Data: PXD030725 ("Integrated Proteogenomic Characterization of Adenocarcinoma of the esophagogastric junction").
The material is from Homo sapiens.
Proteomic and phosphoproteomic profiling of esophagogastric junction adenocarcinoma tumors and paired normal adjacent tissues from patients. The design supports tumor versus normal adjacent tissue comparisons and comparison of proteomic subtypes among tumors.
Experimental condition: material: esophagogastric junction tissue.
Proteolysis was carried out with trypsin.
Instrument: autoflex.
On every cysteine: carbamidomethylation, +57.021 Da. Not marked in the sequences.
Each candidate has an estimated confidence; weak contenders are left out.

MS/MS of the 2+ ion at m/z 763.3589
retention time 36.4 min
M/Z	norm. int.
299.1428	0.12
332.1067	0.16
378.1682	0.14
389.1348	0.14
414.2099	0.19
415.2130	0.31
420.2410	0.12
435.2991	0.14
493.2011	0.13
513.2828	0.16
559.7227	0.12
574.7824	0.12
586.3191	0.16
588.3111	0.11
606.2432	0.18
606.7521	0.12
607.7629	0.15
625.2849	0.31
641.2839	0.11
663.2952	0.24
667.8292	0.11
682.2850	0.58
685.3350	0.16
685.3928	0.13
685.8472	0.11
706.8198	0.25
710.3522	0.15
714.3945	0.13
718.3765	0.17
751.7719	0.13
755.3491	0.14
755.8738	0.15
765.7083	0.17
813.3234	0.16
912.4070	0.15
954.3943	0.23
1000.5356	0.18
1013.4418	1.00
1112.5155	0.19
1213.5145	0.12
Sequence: IYHVTVMPCYDK
Probability correct: 99%
Mods: only the fixed ones
Formula: C69H104N16O19S2
Bonds covered: 7 of 11
Protein: Cytosolic iron-sulfur assembly component 3 (CIAO3, Q9H6Q4)
Taxon: Homo sapiens
Peak assignments:
b3	414.2099
b4	513.2828
y10++	625.2849
y5	682.2850
y11++	706.8198
y6	813.3234
y7	912.4070
y8	1013.4418
y9	1112.5155